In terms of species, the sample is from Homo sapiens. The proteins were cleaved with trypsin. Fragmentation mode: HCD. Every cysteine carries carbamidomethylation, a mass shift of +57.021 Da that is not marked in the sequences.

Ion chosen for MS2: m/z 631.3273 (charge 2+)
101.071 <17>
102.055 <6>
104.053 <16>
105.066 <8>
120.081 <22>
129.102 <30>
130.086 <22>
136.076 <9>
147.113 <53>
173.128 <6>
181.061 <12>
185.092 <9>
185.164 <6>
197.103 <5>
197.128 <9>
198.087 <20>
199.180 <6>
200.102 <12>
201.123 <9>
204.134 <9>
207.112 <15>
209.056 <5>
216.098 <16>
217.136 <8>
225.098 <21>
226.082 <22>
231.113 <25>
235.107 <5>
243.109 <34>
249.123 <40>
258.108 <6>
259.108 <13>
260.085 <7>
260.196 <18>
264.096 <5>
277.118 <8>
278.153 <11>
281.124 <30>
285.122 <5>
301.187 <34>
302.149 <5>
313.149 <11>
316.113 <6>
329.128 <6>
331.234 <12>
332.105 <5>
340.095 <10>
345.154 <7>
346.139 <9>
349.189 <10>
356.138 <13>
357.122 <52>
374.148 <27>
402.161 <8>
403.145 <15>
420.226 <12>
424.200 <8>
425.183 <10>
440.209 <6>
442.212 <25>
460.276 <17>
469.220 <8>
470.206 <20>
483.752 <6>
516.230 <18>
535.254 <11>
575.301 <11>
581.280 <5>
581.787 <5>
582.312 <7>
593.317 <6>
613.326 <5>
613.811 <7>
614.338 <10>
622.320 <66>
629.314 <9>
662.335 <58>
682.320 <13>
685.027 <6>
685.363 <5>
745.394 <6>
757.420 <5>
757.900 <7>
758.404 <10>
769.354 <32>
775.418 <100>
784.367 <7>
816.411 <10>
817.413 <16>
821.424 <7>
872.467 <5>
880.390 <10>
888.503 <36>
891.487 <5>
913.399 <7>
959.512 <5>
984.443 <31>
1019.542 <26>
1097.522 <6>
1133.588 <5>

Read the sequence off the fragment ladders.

The uncharged mass of the precursor at m/z 631.3273 (2+) is 1260.640 Da.

The y ladder begins at 19.018 (water plus a proton) and is read from the C-terminus:
y1 147.113: +128.095 = K
y2 260.196: +113.083 = L/I
y3 331.234: +71.038 = A
y4 460.276: +129.042 = E
y5 575.301: +115.025 = D
y6 662.335: +87.034 = S
y7 775.418: +113.083 = L/I
y8 888.503: +113.085 = L/I
y9 1019.542: +131.039 = M
y10 1133.588: +114.046 = N
Spacing between the final y ion and MH+: 128.06 = Q

b series from the N-terminal end, starting value H+ (1.007):
b2 243.109: +242.102 = a gap that fits N + Q (order open)
b3 374.148: +131.039 = M

The matched sequence, QNMILSDEAIK, has a theoretical mass of 1260.638 Da. Caveat: nothing in these steps tells L from I.

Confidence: 99%
Peak identities: [(775.418, "y7"), (622.320, "p-H2O++"), (662.335, "y6"), (147.113, "y1"), (357.122, "b3-NH3"), (888.503, "y8"), (243.109, "b2"), (984.443, "b9-H2O"), (129.102, "y1-H2O"), (374.148, "b3"), (1019.542, "y9"), (226.082, "b2-NH3"), (130.086, "y1-NH3"), (225.098, "b2-H2O"), (470.206, "b4-NH3"), (260.196, "y2"), (101.071, "a1"), (460.276, "y4"), (104.053, "M immonium"), (403.145, "internal SDEA"), (356.138, "b3-H2O"), (331.234, "y3"), (575.301, "y5"), (201.123, "internal LS"), (469.220, "b4-H2O"), (784.367, "b7-H2O"), (582.312, "b5-H2O"), (913.399, "b8-H2O"), (173.128, "internal LS-CO"), (102.055, "E immonium"), (316.113, "internal DEA"), (1097.522, "b10-H2O"), (1133.588, "y10"), (332.105, "internal SDE")]